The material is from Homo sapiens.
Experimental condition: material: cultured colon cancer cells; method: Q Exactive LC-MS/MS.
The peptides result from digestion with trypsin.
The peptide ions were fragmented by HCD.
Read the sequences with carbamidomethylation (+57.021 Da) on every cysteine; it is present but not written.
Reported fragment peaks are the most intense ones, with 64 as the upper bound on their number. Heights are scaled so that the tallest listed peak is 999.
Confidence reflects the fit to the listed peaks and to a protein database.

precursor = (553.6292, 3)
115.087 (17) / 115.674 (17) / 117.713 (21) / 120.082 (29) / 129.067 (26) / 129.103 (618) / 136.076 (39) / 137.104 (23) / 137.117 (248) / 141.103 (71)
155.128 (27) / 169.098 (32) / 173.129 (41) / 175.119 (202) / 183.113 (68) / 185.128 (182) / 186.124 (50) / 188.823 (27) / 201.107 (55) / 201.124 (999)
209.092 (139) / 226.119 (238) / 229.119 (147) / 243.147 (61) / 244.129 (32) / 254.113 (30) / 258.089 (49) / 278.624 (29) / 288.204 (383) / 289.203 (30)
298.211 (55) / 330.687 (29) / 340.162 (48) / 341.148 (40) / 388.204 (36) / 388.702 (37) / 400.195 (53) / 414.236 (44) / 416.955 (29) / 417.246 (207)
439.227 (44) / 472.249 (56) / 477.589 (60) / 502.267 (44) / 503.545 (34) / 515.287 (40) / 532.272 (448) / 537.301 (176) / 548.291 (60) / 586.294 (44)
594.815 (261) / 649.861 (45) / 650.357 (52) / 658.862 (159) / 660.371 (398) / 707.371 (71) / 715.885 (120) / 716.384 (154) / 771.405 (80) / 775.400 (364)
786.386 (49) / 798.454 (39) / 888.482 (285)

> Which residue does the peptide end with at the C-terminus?
Arginine, symbol R.

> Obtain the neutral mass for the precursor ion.
1657.866 Da, where the mass equals 3 times (m/z − 1.00728).

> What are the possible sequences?
1. DLNKDGKLDKDEIR	99%

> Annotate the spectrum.
- y1, 175.119
- int(GK), 186.124
- a2, 201.124
- b2, 229.119
- int(NK), 243.147
- int(KD), 244.129
- y2, 288.204
- y5++, 330.687
- y6++, 388.204
- y6++ iso1, 388.702
- int(DGKL), 414.236
- y3, 417.246
- y12+++, 477.589
- y13+++, 515.287
- y4, 532.272
- y9++, 537.301
- b5, 586.294
- y10++, 594.815
- y11-H2O++, 649.861
- y11-NH3++, 650.357
- y11++, 658.862
- y5, 660.371
- y12-NH3++, 707.371
- y12++, 715.885
- y12++ iso1, 716.384
- b7, 771.405
- y6, 775.400
- y7, 888.482